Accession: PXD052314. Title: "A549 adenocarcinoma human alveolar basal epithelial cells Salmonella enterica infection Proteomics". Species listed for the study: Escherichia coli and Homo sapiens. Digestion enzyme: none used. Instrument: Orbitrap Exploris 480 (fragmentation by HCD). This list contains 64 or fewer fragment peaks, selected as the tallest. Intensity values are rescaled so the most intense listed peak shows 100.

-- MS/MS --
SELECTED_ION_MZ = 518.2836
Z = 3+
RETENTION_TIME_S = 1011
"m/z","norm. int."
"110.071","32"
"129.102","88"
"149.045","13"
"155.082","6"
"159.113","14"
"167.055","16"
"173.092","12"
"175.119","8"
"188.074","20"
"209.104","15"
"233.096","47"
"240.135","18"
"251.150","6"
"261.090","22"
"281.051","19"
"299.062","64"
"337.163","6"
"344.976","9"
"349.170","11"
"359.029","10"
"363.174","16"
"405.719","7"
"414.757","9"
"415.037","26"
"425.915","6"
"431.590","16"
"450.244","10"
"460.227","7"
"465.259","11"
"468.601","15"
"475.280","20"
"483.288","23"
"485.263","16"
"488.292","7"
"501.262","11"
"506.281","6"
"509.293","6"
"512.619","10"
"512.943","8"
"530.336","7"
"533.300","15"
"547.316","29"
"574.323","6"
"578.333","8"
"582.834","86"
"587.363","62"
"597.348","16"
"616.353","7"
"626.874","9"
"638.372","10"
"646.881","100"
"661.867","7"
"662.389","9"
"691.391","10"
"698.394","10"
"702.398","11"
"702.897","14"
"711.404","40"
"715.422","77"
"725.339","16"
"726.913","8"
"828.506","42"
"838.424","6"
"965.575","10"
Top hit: MEKAGAHLQGGAKRV
Estimated probability: 0.99
Runners-up: none in contention
Formula: C65H113N23O19S | Theoretical neutral mass: 1551.8304 Da | Bond coverage: 9 of 14 | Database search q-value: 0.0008 | Protein: Glyceraldehyde-3-phosphate dehydrogenase (GAPDH, P04406) | Protein positions: 105-119 | Measured neutral mass: 1551.829 Da | Residues the ladder does not order: G5-A6, G11-V15
Peak labels:
imm. H: 110.071
internal AH: 209.104
a2: 233.096
internal HL: 251.150
b2: 261.090
internal AGAH: 337.163
b7^2: 363.174
y8^2: 414.757
y13^3: 431.590
internal AHLQ: 450.244
b4: 460.227
y9^2: 483.288
y5: 530.336
y11^2: 547.316
y12-17^2: 574.323
y12^2: 582.834
y6: 587.363
y13-17^2: 638.372
y13^2: 646.881
y7-17: 698.394
y14-18^2: 702.398
y14-18^2+i: 702.897
y14^2: 711.404
y7: 715.422
b7: 725.339
y8: 828.506
b8: 838.424